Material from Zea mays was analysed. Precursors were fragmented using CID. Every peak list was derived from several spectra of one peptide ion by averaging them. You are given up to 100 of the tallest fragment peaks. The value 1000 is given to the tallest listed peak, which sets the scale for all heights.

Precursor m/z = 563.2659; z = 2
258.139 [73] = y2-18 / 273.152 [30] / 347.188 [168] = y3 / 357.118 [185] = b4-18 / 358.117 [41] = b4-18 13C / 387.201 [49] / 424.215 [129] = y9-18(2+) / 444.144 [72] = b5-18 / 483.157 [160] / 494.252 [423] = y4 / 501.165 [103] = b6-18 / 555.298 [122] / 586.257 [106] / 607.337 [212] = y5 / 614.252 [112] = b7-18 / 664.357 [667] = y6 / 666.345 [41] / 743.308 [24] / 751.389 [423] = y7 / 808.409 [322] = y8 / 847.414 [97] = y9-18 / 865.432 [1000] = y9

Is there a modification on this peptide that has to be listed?
Nope.

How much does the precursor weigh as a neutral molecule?
It is 1124.517 Da, since (m/z − 1.00728) × 2 gives that value.

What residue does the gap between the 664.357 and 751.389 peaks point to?
Gap of 87.032 observed, consistent with residue mass 87.032 for serine (S).

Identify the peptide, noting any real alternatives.
  EMGGSGIFAEK, probability 0.99

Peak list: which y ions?
y3, y4, y5, y6, y7, y8 and y9.